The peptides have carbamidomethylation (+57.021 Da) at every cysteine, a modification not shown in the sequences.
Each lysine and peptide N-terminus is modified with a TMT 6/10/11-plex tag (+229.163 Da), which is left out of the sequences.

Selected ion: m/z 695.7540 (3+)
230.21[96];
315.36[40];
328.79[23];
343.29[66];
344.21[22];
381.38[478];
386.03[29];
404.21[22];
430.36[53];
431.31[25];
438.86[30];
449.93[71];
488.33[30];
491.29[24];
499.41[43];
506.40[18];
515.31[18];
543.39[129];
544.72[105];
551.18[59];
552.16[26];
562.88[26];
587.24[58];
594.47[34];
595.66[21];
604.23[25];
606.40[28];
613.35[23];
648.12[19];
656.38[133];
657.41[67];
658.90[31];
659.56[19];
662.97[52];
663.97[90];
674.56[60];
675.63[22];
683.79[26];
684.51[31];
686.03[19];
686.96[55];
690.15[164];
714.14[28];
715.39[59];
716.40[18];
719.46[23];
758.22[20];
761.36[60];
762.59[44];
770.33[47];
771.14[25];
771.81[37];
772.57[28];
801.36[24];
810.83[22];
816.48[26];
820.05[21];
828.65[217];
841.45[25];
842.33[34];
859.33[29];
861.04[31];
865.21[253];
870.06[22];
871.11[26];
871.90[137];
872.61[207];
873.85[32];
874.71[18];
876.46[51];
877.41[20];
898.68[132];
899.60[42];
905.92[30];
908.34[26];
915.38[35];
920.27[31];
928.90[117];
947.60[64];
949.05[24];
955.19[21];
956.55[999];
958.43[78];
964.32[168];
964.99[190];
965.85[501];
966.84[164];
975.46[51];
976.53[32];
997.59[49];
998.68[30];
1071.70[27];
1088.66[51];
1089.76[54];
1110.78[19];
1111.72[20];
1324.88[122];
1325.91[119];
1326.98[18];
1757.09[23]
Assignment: ISLINQVLVDKNDR (99%)
Formula: C86[13C]8H163N23[15N]2O27
Matched intensity: 49%
Taxon: Paratrimastix pyriformis
Observed mass: 2084.240 Da
Ions assigned:
ion	m/z
a(1)	315.36
b(1)	343.29
y(4)++	381.38
y(3)	404.21
b(2)	430.36
b(7)++	499.41
b(3)	543.39
y(7)++	544.72
y(8)++	594.47
b(4)	656.38
b(4) 13C	657.41
b(10)++	662.97
prec-H2O+++	690.15
y(10)++	715.39
y(4)	761.36
y(12)++	828.65
y(13)++	871.90
y(5)	876.46
y(5) 13C	877.41
b(6) or b(12)++	898.68
b(13)++	956.55
y(6)	975.46
y(6) 13C	976.53
b(7)	997.59
b(7) 13C	998.68
y(7)	1088.66
b(8)	1110.78
b(10)	1324.88
b(10) 13C	1325.91

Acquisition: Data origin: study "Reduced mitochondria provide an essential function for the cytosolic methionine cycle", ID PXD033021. Derived from Paratrimastix pyriformis. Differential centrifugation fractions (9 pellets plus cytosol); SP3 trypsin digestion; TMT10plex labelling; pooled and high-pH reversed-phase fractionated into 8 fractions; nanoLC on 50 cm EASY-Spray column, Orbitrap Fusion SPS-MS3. Experimental condition: material: cells; tmt channels: differential centrifugation subcellular fractions (LOPIT). Cleaved with trypsin. Instrument = Orbitrap Fusion; fragmentation = CID. The fragment scans are low resolution (about ±0.5 m/z).